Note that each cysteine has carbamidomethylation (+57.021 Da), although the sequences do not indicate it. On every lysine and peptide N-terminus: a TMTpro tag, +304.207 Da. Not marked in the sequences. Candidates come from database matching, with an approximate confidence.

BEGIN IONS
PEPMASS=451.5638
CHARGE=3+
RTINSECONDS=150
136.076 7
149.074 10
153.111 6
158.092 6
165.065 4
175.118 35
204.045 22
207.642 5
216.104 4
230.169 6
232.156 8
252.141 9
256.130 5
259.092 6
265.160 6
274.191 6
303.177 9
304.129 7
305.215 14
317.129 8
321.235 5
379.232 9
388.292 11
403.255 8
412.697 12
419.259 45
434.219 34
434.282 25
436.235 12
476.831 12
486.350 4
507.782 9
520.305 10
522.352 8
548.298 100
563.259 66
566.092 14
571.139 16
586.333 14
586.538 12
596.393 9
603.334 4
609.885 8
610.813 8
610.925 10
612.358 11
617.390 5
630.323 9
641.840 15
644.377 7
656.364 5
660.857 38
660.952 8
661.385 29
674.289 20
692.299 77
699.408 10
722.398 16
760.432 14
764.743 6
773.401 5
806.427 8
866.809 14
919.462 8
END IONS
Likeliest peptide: NELEEMQR
Estimated probability: 99%
Chemical formula: C49[13C]7H94N14[15N]2O20S
Monoisotopic mass: 1351.6727 Da
Precursor error: -2.3 ppm
Explained intensity: 49%
Backbone bonds with an ion: 7 of 7
Source protein: Synaptosomal-associated protein 25 (SNAP25, P60880)
Position in protein: 9-16
Taxon: Homo sapiens
Order not fixed by the main ion series: none
Explained peaks: 548.298 b2; 692.299 y5; 563.259 y4; 419.259 b1; 175.118 y1; 434.219 y3; 661.385 b3; 674.289 y5-H2O; 305.215 tag ion; 520.305 a2; 303.177 y2; 919.462 b5; 259.092 internal-EE; 158.092 y1-NH3; 773.401 b4-NH3

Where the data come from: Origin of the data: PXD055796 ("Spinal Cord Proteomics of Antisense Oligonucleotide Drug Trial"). The sample derives from Homo sapiens. Recorded for this sample: run type: fraction series; material: spinal cord tissue; extract: high-pH reversed-phase peptide fraction; fraction: 28. The peptides result from digestion with trypsin. The measurements used Orbitrap Astral as the mass spectrometer and HCD for fragmentation.